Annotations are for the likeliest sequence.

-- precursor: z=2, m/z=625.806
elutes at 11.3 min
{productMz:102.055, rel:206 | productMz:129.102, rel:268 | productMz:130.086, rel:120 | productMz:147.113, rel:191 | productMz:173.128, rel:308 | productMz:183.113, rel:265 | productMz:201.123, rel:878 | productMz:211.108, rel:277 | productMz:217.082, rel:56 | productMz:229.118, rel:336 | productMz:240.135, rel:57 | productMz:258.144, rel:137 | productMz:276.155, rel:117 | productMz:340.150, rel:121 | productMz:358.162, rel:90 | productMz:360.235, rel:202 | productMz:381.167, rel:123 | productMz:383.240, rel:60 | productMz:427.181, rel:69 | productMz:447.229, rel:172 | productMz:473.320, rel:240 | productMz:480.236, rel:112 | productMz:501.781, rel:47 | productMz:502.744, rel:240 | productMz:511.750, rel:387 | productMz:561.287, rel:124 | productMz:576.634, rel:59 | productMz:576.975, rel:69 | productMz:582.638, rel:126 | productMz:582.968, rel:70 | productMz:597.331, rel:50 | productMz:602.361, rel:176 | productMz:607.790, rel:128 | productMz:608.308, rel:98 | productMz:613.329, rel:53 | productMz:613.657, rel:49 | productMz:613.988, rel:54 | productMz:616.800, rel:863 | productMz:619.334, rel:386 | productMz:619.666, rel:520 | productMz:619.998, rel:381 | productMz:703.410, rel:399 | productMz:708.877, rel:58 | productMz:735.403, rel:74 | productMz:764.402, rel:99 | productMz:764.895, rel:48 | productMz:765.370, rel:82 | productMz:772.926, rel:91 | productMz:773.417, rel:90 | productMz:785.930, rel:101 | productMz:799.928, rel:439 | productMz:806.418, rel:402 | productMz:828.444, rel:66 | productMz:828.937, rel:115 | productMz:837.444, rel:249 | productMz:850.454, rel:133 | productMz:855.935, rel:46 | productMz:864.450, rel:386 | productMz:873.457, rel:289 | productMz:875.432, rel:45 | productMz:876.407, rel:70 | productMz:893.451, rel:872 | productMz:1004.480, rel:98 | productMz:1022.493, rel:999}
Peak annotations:
m/z 1022.493: y9
m/z 201.123: a2
m/z 893.451: y8
m/z 616.800: precursor-H2O²⁺
m/z 806.418: y7
m/z 703.410: y6
m/z 511.750: y9²⁺
m/z 229.118: b2
m/z 211.108: b2-H2O
m/z 129.102: y1-H2O
m/z 473.320: y4
m/z 502.744: y9-H2O²⁺
m/z 102.055: a1
m/z 360.235: y3
m/z 147.113: y1
m/z 602.361: y5
m/z 447.229: y8²⁺
m/z 561.287: y10²⁺
m/z 340.150: b3-H2O
m/z 130.086: y1-NH3
m/z 1004.480: y9-H2O
m/z 358.162: b3
m/z 427.181: b4-H2O
m/z 217.082: int ES
m/z 875.432: y8-H2O
Call: EVESCTELGRK
Chance of being right: 99%
Molecular formula: C50H87N15O20S | Theoretical neutral mass: 1249.5973 Da | Bond coverage: 9 of 10 | Source protein: Adenylate kinase (adk, B2UQN1) | Protein's organism: Akkermansia muciniphila | Measured neutral mass: 1249.597 Da | Order not shown by the fragments: G9-R10

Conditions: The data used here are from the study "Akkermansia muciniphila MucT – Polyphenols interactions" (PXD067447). The specimen is from Akkermansia muciniphila ATCC BAA-835. Experimental condition: strain: MucT (ATCC BAA-835); material: cells; medium: basal medium; treatment: vehicle control; time: 12 h. Proteins were proteolysed with trypsin. These are HCD spectra acquired on Orbitrap Exploris 480.